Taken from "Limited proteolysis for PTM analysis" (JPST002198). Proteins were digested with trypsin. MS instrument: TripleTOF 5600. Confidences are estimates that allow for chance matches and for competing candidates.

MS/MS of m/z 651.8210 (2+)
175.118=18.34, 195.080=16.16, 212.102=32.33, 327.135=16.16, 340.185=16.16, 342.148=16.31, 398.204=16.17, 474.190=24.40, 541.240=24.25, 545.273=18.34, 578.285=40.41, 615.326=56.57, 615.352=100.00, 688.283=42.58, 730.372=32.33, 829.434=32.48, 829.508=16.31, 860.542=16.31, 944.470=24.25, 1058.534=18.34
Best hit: FPNDVDPIETR
Est. probability: 99%
Mods: none; Theoretical neutral mass: 1301.6252 Da; Mass error: +1.7 ppm; Intensity explained: 66%; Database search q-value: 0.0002; From protein: Pyruvate dehydrogenase E1 component (aceE, P0AFG9); Residues whose order the peaks leave open: P2-N3, P7-T10
Peak assignments:
| m/z | ion |
|---|---|
| 175.118 | y1 |
| 615.352 | y5 |
| 730.372 | y6 |
| 829.434 | y7 |
| 944.470 | y8 |
| 578.285 | y10^2 |
| 474.190 | b4 |
| 688.283 | b6 |
| 342.148 | b3-17 |
| 212.102 | PN internal |
| 340.185 | PIE internal |